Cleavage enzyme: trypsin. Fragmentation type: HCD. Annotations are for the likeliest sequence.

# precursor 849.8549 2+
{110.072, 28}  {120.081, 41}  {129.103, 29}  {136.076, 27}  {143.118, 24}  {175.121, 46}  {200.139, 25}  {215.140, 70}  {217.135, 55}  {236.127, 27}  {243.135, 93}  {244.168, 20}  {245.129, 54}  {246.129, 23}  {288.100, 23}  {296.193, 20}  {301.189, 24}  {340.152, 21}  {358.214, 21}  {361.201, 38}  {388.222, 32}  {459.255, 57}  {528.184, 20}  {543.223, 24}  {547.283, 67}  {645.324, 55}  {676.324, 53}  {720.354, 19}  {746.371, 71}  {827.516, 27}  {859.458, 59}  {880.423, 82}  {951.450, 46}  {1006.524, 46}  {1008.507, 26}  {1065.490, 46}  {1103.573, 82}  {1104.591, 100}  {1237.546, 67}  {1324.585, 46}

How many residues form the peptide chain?
14 residues.

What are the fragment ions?
175.121 is y1 +R, 361.201 is y2 +W, 547.283 is y3 +W, 676.324 is y4 +E, 880.423 is y6 +GF, 951.450 is y7 +A, 1065.490 is y8 +N, 1237.546 is y10 +GD, 1324.585 is y11 +S, 288.100 is b2 +(ac)-MN, 120.081 is imm(F)

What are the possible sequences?
(ac)-MNSSGDNAGFEWWR
Probability correct: 99%

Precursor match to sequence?
Computed m/z 849.8519, giving +3.5 ppm error.

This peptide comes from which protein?
Mitochondrial inner membrane protease ATP23 (ATP23, P53722), residues 1 to 14.

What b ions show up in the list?
b2.